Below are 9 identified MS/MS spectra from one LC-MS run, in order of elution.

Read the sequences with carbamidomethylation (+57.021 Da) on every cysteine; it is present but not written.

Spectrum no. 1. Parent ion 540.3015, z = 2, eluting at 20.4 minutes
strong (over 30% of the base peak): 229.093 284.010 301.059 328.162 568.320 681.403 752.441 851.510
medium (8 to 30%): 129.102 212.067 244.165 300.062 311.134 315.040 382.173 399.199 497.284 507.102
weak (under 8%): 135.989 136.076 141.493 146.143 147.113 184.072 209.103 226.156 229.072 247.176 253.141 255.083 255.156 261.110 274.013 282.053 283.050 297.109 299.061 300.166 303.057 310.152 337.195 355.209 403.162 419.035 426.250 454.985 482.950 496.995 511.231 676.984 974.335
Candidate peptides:
* NNVAIAAAHAK [99%]
PTMs: none; Formula: C46H78N16O14; Error: +0.1 ppm; Matched intensity: 64%
Peak identities: y8 752.441, b3 328.162, b2 229.093, y6 568.320, y7 681.403, y9 851.510, b2-NH3 212.067, b4 399.199, b4-NH3 382.173, y5 497.284, y1-H2O 129.102, b3-NH3 311.134, a3 300.166, b3-H2O 310.152, y4 426.250, internal AH 209.103, y3 355.209, y1 147.113

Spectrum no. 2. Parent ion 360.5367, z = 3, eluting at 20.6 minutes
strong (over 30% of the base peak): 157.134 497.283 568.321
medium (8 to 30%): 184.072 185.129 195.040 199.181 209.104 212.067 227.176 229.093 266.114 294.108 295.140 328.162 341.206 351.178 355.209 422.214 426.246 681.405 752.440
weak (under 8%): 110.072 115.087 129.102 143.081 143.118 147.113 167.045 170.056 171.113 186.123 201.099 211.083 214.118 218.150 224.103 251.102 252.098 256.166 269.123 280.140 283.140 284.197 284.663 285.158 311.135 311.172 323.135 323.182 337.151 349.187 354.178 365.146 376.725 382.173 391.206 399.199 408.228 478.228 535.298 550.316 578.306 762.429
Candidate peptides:
* NNVAIAAAHAK [99%]
PTMs: none; Formula: C46H78N16O14; Error: -0.1 ppm; Matched intensity: 73%
Peak identities: y6 568.321, y5 497.283, internal AI-CO 157.134, b2 229.093, internal AI 185.129, y4 426.246, b2-NH3 212.067, y7 681.405, b3 328.162, y3 355.209, internal AAAH 351.178, y8 752.440, internal AH 209.104, y7²⁺ 341.206, y6²⁺ 284.663, internal NV-CO 186.123, internal AAH 280.140, internal VA 171.113, b3-NH3 311.135, y2 218.150, b4 399.199, internal NV 214.118, y8²⁺ 376.725, internal NVA 285.158, internal VA-CO 143.118, b4-NH3 382.173, internal AIA 256.166, H immonium 110.072, internal AA-CO 115.087, internal AA 143.081, internal VAI 284.197, a2 201.099, y1 147.113, b2-H2O 211.083, y1-H2O 129.102

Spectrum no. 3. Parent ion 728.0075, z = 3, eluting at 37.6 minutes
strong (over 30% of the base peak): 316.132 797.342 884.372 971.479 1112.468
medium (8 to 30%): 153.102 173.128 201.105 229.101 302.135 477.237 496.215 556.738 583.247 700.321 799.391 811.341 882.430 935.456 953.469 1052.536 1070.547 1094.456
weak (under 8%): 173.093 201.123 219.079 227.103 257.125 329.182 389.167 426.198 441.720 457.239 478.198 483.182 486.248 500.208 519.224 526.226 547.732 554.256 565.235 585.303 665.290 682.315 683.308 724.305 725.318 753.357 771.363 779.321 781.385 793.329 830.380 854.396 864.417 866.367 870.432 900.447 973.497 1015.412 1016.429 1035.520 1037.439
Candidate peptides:
* SLQQQDVTAVPMSPSSHSPEG [99%]
PTMs: none; Formula: C90H144N26O35S; Error: -0.1 ppm; Matched intensity: 75%
Peak identities: y11 1112.468, b9 971.479, y8 797.342, y9 884.372, internal PMS 316.132, y11²⁺ 556.738, b9-H2O 953.469, internal PM 229.101, internal PM-CO 201.105, y3 302.135, b8-H2O 882.430, a2 173.128, b10 1070.547, b6 700.321, y11-H2O 1094.456, b7 799.391, internal PSSHS 496.215, b10-H2O 1052.536, b2 201.123, y10 1015.412, y9-H2O 866.367, b7-H2O 781.385, b6-H2O 682.315, y4 389.167, b5 585.303, b3 329.182, internal QQ 257.125, b8 900.447, internal PE 227.103, y11-H2O²⁺ 547.732, internal QQQD 500.208, y5 526.226, b4 457.239, internal TA 173.093, internal MS 219.079

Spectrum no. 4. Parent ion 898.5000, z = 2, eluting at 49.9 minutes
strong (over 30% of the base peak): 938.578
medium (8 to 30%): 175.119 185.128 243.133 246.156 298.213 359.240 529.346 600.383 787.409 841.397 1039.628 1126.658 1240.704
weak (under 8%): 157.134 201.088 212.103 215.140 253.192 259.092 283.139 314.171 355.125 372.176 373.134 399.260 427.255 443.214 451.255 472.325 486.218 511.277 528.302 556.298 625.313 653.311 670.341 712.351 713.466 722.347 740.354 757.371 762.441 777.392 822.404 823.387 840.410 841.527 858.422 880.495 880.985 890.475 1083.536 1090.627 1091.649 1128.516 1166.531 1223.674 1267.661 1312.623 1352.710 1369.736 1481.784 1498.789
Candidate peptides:
* ALLEENSTPQLAGILAR [99%]
PTMs: none; Formula: C78H134N22O26; Error: +0.8 ppm; Matched intensity: 84%
Peak identities: y9 938.578, y5 529.346, y3 359.240, y6 600.383, y10 1039.628, y12 1240.704, y11 1126.658, b2 185.128, b8-NH3 841.397, y1 175.119, internal LE 243.133, b3 298.213, y2 246.156, y7 713.466, y13 1369.736, b4 427.255, b8-H2O 840.410, b8 858.422, b5 556.298, a2 157.134, internal LEE 372.176, y12-NH3 1223.674, y4 472.325, b6 670.341, internal EEN-H2O 355.125, b7 757.371, internal EE 259.092, a5 528.302, y14 1498.789, internal EEN 373.134, internal LE-CO 215.140, a4 399.260, y13-NH3 1352.710, b6-NH3 653.311, y8 841.527, b12 1267.661, internal LEEN 486.218, b10 1083.536

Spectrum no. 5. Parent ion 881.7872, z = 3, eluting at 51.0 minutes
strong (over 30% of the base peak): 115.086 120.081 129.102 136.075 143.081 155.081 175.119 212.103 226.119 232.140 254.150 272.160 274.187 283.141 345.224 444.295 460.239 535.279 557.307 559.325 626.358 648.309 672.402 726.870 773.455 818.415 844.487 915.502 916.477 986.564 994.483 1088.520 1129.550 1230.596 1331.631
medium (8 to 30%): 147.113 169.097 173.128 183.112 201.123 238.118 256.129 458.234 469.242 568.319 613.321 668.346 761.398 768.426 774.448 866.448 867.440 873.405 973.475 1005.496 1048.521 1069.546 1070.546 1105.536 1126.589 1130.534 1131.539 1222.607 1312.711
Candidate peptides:
* GM(+15.99)LDGQVNSGIAATPASAAAATLDVAVR [90%]
PTMs: oxidation on M2; Formula: C110H187N33O40S; Error: +2.4 ppm; Matched intensity: 35%
Peak identities: y8 844.487, y7 773.455, b3-CH4SO 254.150, y5 559.325, y6 672.402, b13 1230.596, y2 274.187, y1 175.119, y10 986.564, y3 345.224, b11 1088.520, b14 1331.631, y4 444.295, y14 1312.711, internal PAS 256.129, internal PAS-H2O 238.118, internal PASAAA 469.242

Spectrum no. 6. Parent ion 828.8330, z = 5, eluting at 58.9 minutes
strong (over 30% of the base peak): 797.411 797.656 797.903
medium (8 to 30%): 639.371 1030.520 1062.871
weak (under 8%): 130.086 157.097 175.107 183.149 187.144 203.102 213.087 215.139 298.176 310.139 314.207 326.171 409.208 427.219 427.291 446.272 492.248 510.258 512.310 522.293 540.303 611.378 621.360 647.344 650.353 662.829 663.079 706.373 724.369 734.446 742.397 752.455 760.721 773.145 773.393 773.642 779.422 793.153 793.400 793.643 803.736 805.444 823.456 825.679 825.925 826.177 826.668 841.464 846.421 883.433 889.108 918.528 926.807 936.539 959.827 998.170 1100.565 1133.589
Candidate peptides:
* TTPDITLVLPPDVIQQEASALREETEAWARPHESLAR [90%]
PTMs: none; Formula: C181H291N51O60; Error: -0.0 ppm; Matched intensity: 18%
Peak identities: y28³⁺ 1062.871, y27³⁺ 1030.520, b8-H2O 823.456, y23³⁺ 889.108, y22³⁺ 846.421, b2 203.102, a2 175.107, y20³⁺ 760.721, y11²⁺ 647.344, b8 841.464, b9-H2O 936.539, y29³⁺ 1100.565, y21³⁺ 803.736, y24³⁺ 926.807, b7 742.397, b5-H2O 510.258, y4 446.272, y25³⁺ 959.827, y26³⁺ 998.170, y30³⁺ 1133.589

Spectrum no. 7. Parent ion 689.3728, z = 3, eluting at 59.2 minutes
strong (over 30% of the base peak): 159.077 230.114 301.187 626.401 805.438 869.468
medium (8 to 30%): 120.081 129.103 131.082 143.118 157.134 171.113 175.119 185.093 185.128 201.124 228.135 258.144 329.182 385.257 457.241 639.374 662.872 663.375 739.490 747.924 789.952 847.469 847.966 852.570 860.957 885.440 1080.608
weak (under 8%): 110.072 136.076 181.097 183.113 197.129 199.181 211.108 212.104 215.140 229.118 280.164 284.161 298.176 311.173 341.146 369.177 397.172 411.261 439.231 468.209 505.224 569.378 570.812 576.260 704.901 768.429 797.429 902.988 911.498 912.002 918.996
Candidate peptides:
* TGAVQN(+0.98)GLALVRPPGHHGQR [90%]
PTMs: deamidation on N6; Formula: C88H144N32O26; Error: +1.7 ppm; Matched intensity: 58%
Peak identities: b3 230.114, y15²⁺ 805.438, b2 159.077, a4 301.187, y16²⁺ 869.468, b4 329.182, y14²⁺ 747.924, internal VQ 228.135, y16-NH3²⁺ 860.957, internal AV-CO 143.118, y1 175.119, a2 131.082, internal AV 171.113, y8 885.440, y12²⁺ iso1 663.375, y12²⁺ 662.872, internal LA-CO 157.134, internal LA 185.128, b5 457.241, b5-H2O 439.231, b4-H2O 311.173, y17²⁺ 918.996, H immonium 110.072, y10²⁺ 570.812, b3-H2O 212.104

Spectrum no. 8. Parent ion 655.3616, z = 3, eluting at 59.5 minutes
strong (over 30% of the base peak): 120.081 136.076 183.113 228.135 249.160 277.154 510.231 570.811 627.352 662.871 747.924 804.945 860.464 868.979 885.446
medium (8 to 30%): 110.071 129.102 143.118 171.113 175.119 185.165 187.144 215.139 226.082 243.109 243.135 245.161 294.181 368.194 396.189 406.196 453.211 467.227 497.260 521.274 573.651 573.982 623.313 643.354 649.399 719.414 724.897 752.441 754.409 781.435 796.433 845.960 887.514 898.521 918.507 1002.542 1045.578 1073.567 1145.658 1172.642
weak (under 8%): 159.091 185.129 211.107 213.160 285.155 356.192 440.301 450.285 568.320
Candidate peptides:
* GAVQNGLALVRPPGHHGQR [99%]
PTMs: none; Formula: C84H138N32O23; Error: +0.9 ppm; Matched intensity: 57%
Peak identities: y15²⁺ 804.945, y12²⁺ 662.871, y14²⁺ 747.924, b3 228.135, y16²⁺ 868.979, y11²⁺ 627.352, y16-NH3²⁺ 860.464, y10²⁺ 570.811, y8 885.446, b6-NH3 510.231, y13²⁺ 719.414, y9²⁺ 521.274, y1 175.119, internal LV-CO 185.165, internal AV 171.113, y15-NH3²⁺ 796.433, b5-NH3 453.211, internal QN 243.109, internal AV-CO 143.118, y17²⁺ 918.507, b7-NH3 623.313, y4 497.260, H immonium 110.071, internal VRPP 450.285, internal ALVR 440.301, internal NGL 285.155, internal LV 213.160, internal LA 185.129, b4 356.192

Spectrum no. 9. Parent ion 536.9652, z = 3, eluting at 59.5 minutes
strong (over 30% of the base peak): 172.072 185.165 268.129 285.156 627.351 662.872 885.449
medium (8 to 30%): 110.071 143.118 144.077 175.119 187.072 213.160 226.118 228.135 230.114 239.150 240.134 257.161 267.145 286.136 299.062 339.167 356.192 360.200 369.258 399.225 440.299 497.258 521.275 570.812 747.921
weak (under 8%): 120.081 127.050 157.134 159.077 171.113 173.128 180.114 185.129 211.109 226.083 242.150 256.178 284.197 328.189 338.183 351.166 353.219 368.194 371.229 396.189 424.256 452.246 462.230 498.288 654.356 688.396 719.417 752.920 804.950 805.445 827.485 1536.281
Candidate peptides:
* NGLALVRPPGHHGQR [99%]
PTMs: none; Formula: C69H113N27O18; Error: -1.2 ppm; Matched intensity: 77%
Peak identities: b3 285.156, y12²⁺ 662.872, b2 172.072, internal LV-CO 185.165, y11²⁺ 627.351, b3-NH3 268.129, y8 885.449, internal GL-CO 143.118, y10²⁺ 570.812, a2 144.077, b4 356.192, y1 175.119, y4 497.258, b3-H2O 267.145, y3 360.200, a3 257.161, internal ALVR 440.299, internal LV 213.160, b4-NH3 339.167, y9²⁺ 521.275, y14²⁺ 747.921, H immonium 110.071, internal LVR 369.258, internal LA-CO 157.134, internal LA 185.129, internal GL 171.113, internal GLA 242.150, y13²⁺ 719.417, parent²⁺ iso1 805.445, b4-H2O 338.183, internal VR 256.178, parent²⁺ 804.950, internal ALV 284.197, y12-NH3²⁺ 654.356, b5-NH3 452.246

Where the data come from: Species of origin: Homo sapiens. The data were collected using HCD fragmentation.